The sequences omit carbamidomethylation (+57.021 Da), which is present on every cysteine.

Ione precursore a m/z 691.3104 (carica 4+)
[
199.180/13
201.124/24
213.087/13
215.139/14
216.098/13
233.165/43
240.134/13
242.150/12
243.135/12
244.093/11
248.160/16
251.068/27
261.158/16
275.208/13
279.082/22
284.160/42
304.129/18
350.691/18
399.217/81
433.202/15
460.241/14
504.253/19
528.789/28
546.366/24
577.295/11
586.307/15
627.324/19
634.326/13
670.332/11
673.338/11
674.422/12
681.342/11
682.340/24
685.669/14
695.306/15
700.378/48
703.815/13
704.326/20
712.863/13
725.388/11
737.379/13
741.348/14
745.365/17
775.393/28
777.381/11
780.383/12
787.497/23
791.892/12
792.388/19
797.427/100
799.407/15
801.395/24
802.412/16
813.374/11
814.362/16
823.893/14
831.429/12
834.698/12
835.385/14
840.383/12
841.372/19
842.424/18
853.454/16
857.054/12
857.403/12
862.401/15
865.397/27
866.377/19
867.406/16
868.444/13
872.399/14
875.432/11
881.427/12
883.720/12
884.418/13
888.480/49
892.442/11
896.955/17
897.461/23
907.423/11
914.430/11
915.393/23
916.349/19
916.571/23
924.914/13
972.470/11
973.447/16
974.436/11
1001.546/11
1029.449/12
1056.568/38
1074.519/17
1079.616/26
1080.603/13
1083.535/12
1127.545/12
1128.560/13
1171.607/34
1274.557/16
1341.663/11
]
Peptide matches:
1. IFSEHDADNSGTM[+15.9949]DM[+15.9949]YELQSALKK (90%)
Chemical formula: C116H180N30O44S2; Calculated monoisotopic mass: 2761.2211 Da; Precursor mass error: -3.1 ppm; Bond coverage: 11 of 23; Neutral mass: 2761.212 Da; Residues whose order the peaks leave open: S3-D8, G11-M13, D14-M15, Y16-E17, S20-L22
Matched peaks: {"275.21": "y2+", "546.37": "y5+", "674.42": "y6+", "787.50": "y7+", "1079.62": "y9+", "1341.66": "y11+", "823.89": "y14++", "867.41": "y15++", "834.70": "y22+++", "883.72": "y23+++", "261.16": "b2+", "915.39": "b8+", "791.89": "y14-CH4SO++", "973.45": "y17-NH3++", "233.17": "a2+", "792.39": "y14-CH4SO++ iso1"}

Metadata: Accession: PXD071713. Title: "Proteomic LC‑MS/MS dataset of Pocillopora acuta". The sample was prepared from Pocillopora acuta. Conditions of this sample: material: whole larvae (pool of 10); time: planula larva. The sample was digested using trypsin. Fragment spectra were generated by HCD and measured on Q Exactive HF.